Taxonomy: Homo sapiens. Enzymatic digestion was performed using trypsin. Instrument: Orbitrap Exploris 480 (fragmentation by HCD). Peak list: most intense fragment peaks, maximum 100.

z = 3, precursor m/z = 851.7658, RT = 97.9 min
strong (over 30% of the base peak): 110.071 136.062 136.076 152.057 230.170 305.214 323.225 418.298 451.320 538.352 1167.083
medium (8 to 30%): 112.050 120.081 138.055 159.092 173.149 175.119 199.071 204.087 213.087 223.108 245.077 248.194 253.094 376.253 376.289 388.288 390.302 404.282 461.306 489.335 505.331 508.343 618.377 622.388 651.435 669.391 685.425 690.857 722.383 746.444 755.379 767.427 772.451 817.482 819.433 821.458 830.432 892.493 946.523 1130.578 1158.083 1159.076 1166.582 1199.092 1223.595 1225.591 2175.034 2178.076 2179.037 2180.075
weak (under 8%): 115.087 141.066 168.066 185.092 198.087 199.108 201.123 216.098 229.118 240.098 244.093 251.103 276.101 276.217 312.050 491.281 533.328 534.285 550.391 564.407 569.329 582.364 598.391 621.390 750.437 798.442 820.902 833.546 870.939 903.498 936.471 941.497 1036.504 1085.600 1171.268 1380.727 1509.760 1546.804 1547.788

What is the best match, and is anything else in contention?
(tmtpro)-LAEQAERYDEM(ox)VESMK(tmtpro) [99%]

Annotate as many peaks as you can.
451.320 is y1 | 305.214 is cleaved tag | 136.076 is imm Y | 418.298 is b1 | 830.432 is precursor-CH4SO+++ | 690.857 is b9++ | 489.335 is b2 | 618.377 is b3 | 755.379 is b10++ | 390.302 is a1 | 669.391 is y3 | 746.444 is b4 | 817.482 is b5 | 946.523 is b6 | 582.364 is y2 | 798.442 is y4 | 1509.760 is b10 | 1085.600 is b7-NH3 | 1380.727 is b9